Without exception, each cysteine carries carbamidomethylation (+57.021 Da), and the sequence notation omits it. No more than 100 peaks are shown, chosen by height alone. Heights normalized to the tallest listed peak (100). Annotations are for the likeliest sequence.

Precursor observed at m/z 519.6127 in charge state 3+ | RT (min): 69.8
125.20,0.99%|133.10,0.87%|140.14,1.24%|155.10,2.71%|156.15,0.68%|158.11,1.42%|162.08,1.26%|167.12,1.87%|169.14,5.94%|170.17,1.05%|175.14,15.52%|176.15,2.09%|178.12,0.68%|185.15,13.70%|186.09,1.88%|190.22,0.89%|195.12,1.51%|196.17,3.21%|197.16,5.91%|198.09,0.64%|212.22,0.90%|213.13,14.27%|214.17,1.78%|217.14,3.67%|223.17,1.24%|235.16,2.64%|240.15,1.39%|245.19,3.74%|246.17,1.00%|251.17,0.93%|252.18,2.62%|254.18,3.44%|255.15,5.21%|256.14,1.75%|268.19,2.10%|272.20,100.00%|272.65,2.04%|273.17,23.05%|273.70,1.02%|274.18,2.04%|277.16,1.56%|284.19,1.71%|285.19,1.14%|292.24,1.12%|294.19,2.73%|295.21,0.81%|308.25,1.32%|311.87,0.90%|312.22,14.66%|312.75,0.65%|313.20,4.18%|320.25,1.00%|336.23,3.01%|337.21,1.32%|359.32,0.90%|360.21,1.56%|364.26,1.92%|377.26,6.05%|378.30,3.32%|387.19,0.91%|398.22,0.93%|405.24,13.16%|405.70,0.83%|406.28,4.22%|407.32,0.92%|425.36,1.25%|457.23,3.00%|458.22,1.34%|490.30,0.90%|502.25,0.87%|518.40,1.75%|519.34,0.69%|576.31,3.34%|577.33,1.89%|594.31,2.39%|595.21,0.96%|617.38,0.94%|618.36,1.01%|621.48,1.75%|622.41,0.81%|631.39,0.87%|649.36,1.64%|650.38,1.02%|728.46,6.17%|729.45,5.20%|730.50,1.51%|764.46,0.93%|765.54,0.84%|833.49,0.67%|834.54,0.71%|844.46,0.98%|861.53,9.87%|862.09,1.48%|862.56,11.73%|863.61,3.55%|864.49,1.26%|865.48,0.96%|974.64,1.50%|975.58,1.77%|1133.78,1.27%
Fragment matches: 175.14 is y1 | 272.20 is y2 | 728.46 is y6 | 213.13 is b2 | 312.22 is b3 | 254.18 is y2-18 | 255.15 is y2-17 | 294.19 is b3-18 | 185.15 is a2
Rank 1: DPVIPGIHPFPDPR (90%)
PTMs: none
Theoretical neutral mass: 1555.8147 Da
Precursor mass error: +1.0 ppm
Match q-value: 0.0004
Neutral mass: 1555.816 Da

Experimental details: Digestion protease: trypsin. Fragmentation used: HCD. Fragment m/z values are accurate only to about 0.5.